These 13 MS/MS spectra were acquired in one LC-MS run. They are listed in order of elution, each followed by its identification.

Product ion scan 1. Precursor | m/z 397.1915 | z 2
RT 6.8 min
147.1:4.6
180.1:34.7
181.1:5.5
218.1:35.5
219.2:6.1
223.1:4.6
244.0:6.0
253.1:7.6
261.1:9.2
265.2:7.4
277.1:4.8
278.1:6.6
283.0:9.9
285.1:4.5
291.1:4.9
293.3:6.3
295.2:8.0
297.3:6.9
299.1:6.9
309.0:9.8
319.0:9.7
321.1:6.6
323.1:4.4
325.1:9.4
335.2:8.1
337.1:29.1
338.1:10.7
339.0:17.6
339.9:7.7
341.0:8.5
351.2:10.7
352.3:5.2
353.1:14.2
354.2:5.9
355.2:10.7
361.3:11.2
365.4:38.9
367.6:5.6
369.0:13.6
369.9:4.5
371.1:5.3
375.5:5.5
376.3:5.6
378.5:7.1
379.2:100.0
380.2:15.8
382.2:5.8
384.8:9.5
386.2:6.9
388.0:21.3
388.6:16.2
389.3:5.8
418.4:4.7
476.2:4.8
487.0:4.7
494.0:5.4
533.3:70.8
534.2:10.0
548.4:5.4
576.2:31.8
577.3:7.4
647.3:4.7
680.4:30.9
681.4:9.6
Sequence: IM[+15.9949]DAEAK (95%)
Ion assignments:
- 147.1: y1
- 218.1: y2
- 533.3: y5
- 680.4: y6
- 341.0: y6²⁺
- 261.1: b2
- 376.3: b3
- 576.2: b5
- 647.3: b6
- 534.2: y5 M+1
- 577.3: b5 M+1
- 681.4: y6 M+1

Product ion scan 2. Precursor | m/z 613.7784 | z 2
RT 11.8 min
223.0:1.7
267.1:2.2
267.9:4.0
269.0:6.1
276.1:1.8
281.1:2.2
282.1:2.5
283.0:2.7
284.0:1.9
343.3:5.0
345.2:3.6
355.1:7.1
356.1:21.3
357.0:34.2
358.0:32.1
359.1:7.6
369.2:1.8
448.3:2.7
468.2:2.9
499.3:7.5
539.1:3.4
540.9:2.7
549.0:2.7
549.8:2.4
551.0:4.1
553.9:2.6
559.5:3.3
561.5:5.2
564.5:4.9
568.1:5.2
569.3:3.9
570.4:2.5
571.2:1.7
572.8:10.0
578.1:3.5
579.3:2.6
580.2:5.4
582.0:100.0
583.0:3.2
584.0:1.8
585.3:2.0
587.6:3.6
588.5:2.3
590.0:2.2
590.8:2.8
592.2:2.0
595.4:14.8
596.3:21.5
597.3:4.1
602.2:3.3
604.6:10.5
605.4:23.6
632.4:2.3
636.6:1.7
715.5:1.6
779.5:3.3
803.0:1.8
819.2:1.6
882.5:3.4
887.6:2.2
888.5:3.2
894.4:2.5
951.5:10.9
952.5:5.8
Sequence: M[+15.9949]KGDM[+15.9949]ASELGR (90%)
Ion assignments:
- 345.2: y3
- 561.5: y5
- 632.4: y6
- 779.5: y7
- 894.4: y8
- 951.5: y9
- 448.3: b4
- 595.4: b5
- 882.5: b8
- 604.6: p-H2O²⁺
- 952.5: y9 M+1

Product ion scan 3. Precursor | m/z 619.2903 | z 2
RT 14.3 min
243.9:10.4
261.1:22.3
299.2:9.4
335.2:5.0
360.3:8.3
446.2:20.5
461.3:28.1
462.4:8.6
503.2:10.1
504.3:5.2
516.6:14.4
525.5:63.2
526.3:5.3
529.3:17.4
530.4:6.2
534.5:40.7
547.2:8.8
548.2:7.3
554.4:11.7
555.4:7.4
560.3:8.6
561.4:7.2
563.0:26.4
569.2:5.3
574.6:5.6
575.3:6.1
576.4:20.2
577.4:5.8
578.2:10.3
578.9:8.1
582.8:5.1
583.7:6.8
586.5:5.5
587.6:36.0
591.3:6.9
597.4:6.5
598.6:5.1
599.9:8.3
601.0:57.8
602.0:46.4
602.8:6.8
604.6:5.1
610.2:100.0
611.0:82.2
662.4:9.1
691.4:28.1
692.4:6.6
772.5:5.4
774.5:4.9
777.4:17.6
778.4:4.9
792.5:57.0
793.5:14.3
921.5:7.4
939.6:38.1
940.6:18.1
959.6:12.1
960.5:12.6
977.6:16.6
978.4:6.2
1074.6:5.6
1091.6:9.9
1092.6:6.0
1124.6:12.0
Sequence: LGQM[+15.9949]TDDTVNK (99%)
Ion assignments:
- 360.3: y3
- 461.3: y4
- 576.4: y5
- 691.4: y6
- 792.5: y7
- 939.6: y8
- 534.5: y9²⁺
- 1124.6: y10
- 563.0: y10²⁺
- 299.2: b3
- 446.2: b4
- 662.4: b6
- 777.4: b7
- 977.6: b9
- 1091.6: b10
- 774.5: y7-H2O
- 921.5: y8-H2O
- 525.5: y9-H2O²⁺
- 529.3: b5-H2O
- 959.6: b9-H2O
- 960.5: b9-NH3
- 1074.6: b10-NH3
- 610.2: p-H2O²⁺
- 462.4: y4 M+1
- 577.4: y5 M+1
- 692.4: y6 M+1
- 778.4: b7 M+1
- 793.5: y7 M+1
- 940.6: y8 M+1
- 978.4: b9 M+1
- 1092.6: b10 M+1

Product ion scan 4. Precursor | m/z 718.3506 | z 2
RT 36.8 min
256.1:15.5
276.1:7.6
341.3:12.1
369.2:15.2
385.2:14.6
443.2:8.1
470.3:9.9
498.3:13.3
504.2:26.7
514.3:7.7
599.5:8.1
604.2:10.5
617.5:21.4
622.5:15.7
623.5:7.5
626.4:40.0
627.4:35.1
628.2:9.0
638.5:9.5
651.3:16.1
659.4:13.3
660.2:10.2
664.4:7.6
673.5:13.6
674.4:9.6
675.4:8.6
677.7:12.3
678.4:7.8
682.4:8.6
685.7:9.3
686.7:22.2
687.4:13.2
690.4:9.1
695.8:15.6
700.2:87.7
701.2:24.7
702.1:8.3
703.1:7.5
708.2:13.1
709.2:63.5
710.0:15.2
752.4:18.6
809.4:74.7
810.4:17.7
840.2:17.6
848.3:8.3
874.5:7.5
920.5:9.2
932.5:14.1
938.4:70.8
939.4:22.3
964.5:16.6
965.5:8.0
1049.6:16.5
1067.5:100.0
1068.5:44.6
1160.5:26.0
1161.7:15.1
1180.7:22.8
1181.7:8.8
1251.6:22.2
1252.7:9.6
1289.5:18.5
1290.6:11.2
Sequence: AIAIEEGTM[+15.9949]DIEK (99%)
Ion assignments:
- 276.1: y2
- 504.2: y4
- 651.3: y5
- 752.4: y6
- 809.4: y7
- 938.4: y8
- 1067.5: y9
- 1180.7: y10
- 1251.6: y11
- 626.4: y11²⁺
- 256.1: b3
- 369.2: b4
- 498.3: b5
- 932.5: b9
- 1160.5: b11
- 1289.5: b12
- 341.3: a4
- 470.3: a5
- 709.2: p-H2O²⁺
- 810.4: y7 M+1
- 939.4: y8 M+1
- 1068.5: y9 M+1
- 1161.7: b11 M+1
- 1181.7: y10 M+1
- 1252.7: y11 M+1
- 1290.6: b12 M+1

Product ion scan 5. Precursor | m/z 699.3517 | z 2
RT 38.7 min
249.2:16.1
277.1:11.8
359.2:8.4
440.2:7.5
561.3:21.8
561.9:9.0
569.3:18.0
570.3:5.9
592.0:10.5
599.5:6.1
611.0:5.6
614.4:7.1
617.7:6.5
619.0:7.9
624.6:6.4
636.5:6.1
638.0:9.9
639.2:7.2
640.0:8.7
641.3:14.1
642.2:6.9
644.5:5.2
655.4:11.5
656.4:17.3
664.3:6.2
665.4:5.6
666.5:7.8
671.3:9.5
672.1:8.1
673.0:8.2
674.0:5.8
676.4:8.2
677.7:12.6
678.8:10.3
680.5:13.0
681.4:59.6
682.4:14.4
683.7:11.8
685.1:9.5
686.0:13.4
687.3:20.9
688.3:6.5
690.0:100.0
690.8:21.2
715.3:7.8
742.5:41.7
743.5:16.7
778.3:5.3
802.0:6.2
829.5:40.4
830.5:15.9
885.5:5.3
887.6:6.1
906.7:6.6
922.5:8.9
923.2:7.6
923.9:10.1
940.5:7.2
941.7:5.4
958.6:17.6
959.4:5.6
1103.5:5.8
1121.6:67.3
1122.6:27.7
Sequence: YIYESPIEAQGK (90%)
Ion assignments:
- 742.5: y7
- 829.5: y8
- 958.6: y9
- 1121.6: y10
- 561.3: y10²⁺
- 277.1: b2
- 440.2: b3
- 569.3: b4
- 656.4: b5
- 940.5: y9-H2O
- 249.2: a2
- 690.0: p-H2O²⁺
- 570.3: b4 M+1
- 743.5: y7 M+1
- 830.5: y8 M+1
- 941.7: y9-H2O M+1
- 959.4: y9 M+1
- 1122.6: y10 M+1

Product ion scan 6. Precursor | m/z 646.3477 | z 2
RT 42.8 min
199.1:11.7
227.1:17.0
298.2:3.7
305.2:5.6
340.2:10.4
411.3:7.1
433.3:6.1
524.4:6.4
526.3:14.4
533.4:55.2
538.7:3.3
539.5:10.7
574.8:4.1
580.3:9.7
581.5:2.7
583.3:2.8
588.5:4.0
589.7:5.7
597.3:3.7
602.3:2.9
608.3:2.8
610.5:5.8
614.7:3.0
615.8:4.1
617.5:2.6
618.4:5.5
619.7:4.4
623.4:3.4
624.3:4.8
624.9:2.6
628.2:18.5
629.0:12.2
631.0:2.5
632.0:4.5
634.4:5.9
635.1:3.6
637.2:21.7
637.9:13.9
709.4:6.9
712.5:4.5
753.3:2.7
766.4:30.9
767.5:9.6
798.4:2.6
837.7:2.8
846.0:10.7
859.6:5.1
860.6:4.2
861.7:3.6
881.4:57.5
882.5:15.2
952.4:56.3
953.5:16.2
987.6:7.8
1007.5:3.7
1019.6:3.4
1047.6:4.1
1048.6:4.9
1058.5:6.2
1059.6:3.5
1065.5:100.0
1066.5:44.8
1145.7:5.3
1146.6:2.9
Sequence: IILADGEFQASK (99%)
Ion assignments:
- 305.2: y3
- 433.3: y4
- 580.3: y5
- 709.4: y6
- 766.4: y7
- 881.4: y8
- 952.4: y9
- 1065.5: y10
- 533.4: y10²⁺
- 227.1: b2
- 340.2: b3
- 411.3: b4
- 526.3: b5
- 583.3: b6
- 712.5: b7
- 859.6: b8
- 987.6: b9
- 1058.5: b10
- 1145.7: b11
- 1048.6: y10-NH3
- 199.1: a2
- 637.2: p-H2O²⁺
- 581.5: y5 M+1
- 767.5: y7 M+1
- 882.5: y8 M+1
- 953.5: y9 M+1
- 1059.6: b10 M+1
- 1066.5: y10 M+1
- 1146.6: b11 M+1

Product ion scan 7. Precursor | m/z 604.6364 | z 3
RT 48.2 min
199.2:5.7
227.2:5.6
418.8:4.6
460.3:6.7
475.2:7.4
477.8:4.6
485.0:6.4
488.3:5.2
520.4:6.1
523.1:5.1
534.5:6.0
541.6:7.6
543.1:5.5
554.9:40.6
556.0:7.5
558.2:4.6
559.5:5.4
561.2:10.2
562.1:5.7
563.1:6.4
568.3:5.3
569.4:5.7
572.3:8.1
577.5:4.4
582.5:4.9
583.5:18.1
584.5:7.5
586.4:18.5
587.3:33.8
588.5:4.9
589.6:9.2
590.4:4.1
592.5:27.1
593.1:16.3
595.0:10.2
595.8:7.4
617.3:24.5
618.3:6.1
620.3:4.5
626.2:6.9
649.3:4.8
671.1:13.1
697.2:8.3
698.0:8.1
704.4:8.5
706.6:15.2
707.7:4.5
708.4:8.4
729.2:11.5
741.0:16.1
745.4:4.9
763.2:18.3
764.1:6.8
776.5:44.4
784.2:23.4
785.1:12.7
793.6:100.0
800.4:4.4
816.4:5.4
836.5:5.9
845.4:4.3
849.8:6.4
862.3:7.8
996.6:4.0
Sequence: MVTSGEVPPNPMFHLR (90%)
Ion assignments:
- 572.3: y4
- 800.4: y6
- 554.9: y9²⁺
- 697.2: y12²⁺
- 741.0: y13²⁺
- 561.2: y15³⁺
- 704.4: b7
- 763.2: b14²⁺
- 587.3: b6-H2O

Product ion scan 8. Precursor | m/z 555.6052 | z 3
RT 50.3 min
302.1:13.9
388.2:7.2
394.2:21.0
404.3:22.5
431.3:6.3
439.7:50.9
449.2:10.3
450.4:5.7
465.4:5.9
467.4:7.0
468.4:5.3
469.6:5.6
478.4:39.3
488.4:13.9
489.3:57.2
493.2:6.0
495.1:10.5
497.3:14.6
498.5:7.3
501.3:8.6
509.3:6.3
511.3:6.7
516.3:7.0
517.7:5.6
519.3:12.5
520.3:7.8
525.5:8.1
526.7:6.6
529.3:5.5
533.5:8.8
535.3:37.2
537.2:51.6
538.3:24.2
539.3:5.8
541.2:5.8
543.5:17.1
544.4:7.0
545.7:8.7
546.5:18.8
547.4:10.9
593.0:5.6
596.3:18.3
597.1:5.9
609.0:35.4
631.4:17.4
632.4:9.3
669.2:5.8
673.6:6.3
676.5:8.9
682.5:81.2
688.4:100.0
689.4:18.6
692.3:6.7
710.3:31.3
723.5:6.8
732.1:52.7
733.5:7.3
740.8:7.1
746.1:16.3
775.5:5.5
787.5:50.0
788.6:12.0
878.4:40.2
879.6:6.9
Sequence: SDVFFNPAVGDQNVR (99%)
Ion assignments:
- 388.2: y3
- 516.3: y4
- 631.4: y5
- 688.4: y6
- 787.5: y7
- 394.2: y7²⁺
- 478.4: y9²⁺
- 535.3: y10²⁺
- 609.0: y11²⁺
- 682.5: y12²⁺
- 732.1: y13²⁺
- 302.1: b3
- 449.2: b4
- 596.3: b5
- 710.3: b6
- 404.3: b7²⁺
- 878.4: b8
- 439.7: b8²⁺
- 489.3: b9²⁺
- 746.1: b14²⁺
- 692.3: b6-H2O
- 597.1: b5 M+1
- 632.4: y5 M+1
- 689.4: y6 M+1
- 788.6: y7 M+1
- 879.6: b8 M+1

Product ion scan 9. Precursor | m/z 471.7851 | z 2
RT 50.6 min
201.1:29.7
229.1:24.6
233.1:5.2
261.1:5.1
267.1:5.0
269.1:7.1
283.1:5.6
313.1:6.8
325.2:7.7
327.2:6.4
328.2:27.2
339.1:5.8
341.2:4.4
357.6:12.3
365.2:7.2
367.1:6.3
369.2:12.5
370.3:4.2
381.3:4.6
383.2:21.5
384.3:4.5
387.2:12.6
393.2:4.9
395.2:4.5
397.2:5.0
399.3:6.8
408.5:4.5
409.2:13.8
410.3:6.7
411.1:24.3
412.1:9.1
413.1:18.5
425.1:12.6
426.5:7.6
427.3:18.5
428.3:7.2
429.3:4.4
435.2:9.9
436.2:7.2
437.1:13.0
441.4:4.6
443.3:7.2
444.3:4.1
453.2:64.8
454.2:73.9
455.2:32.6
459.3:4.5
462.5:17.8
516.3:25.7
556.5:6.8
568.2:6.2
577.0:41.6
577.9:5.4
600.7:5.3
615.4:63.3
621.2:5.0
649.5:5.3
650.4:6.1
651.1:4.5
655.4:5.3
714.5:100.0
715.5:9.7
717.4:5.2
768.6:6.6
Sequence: DIVVEVLR (99%)
Ion assignments:
- 387.2: y3
- 516.3: y4
- 615.4: y5
- 714.5: y6
- 229.1: b2
- 328.2: b3
- 427.3: b4
- 556.5: b5
- 655.4: b6
- 768.6: b7
- 369.2: y3-H2O
- 409.2: b4-H2O
- 201.1: a2
- 399.3: a4
- 428.3: b4 M+1
- 715.5: y6 M+1

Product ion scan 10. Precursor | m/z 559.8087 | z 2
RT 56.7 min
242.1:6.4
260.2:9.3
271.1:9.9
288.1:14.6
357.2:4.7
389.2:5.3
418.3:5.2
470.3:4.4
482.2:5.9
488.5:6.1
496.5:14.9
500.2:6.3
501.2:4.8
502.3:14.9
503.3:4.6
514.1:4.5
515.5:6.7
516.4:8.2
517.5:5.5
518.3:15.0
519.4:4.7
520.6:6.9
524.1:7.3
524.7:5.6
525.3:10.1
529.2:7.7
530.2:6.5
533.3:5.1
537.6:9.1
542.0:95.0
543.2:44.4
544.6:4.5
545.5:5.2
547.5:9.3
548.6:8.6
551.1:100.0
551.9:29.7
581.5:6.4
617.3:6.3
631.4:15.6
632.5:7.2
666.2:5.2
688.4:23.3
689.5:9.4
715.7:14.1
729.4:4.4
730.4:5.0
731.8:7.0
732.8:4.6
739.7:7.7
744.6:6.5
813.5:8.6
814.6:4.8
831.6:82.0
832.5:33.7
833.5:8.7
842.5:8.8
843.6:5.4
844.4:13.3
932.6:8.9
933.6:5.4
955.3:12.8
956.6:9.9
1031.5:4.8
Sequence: WTSIEEIIK (99%)
Ion assignments:
- 502.3: y4
- 631.4: y5
- 744.6: y6
- 831.6: y7
- 932.6: y8
- 288.1: b2
- 488.5: b4
- 617.3: b5
- 242.1: y2-H2O
- 813.5: y7-H2O
- 357.2: b3-H2O
- 470.3: b4-H2O
- 260.2: y2 or a2
- 551.1: p-H2O²⁺
- 503.3: y4 M+1
- 632.5: y5 M+1
- 832.5: y7 M+1
- 933.6: y8 M+1

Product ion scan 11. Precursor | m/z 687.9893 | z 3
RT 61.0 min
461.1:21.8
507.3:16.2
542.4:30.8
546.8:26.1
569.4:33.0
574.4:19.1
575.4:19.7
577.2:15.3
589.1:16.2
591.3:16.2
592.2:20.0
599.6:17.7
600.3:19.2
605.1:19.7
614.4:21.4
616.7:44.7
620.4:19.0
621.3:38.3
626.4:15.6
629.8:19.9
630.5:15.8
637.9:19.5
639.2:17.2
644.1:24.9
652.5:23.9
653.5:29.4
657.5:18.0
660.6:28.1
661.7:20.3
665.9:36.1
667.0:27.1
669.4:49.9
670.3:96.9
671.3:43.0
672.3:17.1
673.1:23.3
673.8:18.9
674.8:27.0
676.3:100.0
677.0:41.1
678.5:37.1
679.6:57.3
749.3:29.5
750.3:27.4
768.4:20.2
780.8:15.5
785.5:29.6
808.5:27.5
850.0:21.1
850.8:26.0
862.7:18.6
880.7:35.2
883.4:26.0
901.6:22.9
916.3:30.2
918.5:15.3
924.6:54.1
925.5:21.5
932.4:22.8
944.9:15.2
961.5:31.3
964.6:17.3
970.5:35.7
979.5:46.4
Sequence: LTFGTTSDGVLSDFNNAM[+15.9949]R (99%)
Ion assignments:
- 507.3: y4
- 768.4: y6
- 883.4: y7
- 970.5: y8
- 542.4: y9²⁺
- 620.4: y11²⁺
- 924.6: y17²⁺
- 979.5: b10
- 621.3: y5 or b6

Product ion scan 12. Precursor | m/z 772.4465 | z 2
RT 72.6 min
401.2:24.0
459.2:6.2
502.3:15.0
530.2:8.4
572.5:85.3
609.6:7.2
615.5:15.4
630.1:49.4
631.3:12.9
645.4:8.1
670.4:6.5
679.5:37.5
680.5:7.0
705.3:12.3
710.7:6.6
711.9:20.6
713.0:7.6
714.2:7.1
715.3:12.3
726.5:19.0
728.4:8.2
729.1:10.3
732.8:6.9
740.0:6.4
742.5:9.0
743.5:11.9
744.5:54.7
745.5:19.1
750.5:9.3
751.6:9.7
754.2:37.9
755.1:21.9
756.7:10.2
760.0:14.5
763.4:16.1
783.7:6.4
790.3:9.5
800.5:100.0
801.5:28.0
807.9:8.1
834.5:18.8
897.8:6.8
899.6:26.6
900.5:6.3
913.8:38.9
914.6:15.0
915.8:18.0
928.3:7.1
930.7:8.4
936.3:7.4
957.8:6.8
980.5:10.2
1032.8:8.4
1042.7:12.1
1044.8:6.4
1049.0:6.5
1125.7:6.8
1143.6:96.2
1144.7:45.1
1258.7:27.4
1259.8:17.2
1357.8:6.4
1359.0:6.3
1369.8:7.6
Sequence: SVVDPFVGQLTILR (99%)
Ion assignments:
- 502.3: y4
- 615.5: y5
- 743.5: y6
- 800.5: y7
- 899.6: y8
- 572.5: y10²⁺
- 1258.7: y11
- 630.1: y11²⁺
- 1357.8: y12
- 679.5: y12²⁺
- 729.1: y13²⁺
- 645.4: b6
- 744.5: b7
- 1042.7: b10
- 1369.8: b13
- 670.4: y12-H2O²⁺
- 401.2: b4 or y3
- 726.5: b7-H2O or y6-NH3
- 1143.6: y10 or b11
- 763.4: p-H2O²⁺
- 745.5: b7 M+1
- 900.5: y8 M+1
- 1259.8: y11 M+1

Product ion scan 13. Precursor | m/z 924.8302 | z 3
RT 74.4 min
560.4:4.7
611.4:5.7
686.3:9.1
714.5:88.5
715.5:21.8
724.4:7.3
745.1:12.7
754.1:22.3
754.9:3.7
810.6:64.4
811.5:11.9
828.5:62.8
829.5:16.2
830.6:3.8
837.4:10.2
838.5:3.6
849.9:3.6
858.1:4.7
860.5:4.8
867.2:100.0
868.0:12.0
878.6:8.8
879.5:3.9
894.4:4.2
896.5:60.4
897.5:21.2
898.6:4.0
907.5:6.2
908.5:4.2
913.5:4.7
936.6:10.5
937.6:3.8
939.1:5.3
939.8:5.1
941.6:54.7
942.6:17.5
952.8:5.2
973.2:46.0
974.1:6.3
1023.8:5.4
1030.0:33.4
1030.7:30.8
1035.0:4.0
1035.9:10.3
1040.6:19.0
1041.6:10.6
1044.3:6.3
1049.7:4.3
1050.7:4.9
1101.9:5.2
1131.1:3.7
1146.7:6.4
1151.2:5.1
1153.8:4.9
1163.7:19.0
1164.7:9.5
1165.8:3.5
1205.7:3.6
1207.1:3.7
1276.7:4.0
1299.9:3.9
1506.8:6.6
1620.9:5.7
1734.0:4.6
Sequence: VALTEGDPLPPDATELLVINPGSLNAR (90%)
Ion assignments:
- 560.4: y5
- 714.5: y7
- 828.5: y8
- 941.6: y9
- 1040.6: y10
- 1153.8: y11
- 939.1: y18²⁺
- 1044.3: y20²⁺
- 1101.9: y21²⁺
- 686.3: b7
- 896.5: b9
- 1205.7: b12
- 1276.7: b13
- 1506.8: b15
- 754.1: b15²⁺
- 810.6: b16²⁺
- 867.2: b17²⁺
- 973.2: b19²⁺
- 1030.0: b20²⁺
- 1299.9: b26²⁺
- 878.6: b9-H2O
- 745.1: b15-H2O²⁺
- 858.1: b17-H2O²⁺
- 907.5: b18-H2O²⁺
- 715.5: y7 M+1
- 829.5: y8 M+1
- 879.5: b9-H2O M+1
- 897.5: b9 M+1
- 942.6: y9 M+1
- 1041.6: y10 M+1

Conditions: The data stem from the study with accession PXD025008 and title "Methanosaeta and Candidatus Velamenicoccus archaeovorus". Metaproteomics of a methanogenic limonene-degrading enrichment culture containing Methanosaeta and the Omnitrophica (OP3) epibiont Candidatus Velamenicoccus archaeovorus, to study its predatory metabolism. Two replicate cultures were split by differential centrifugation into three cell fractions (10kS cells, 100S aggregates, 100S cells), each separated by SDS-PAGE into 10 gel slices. Sample conditions: run type: fraction series; organism: Methanosaeta and Candidatus Velamenicoccus archaeovorus (enrichment culture); material: cells; medium: methanogenic medium with limonene as carbon source; fraction: gel slice 02. The peptides result from digestion with trypsin. Spectra were recorded on LTQ Orbitrap Velos using CID fragmentation. Fragment m/z values are accurate only to about 0.5.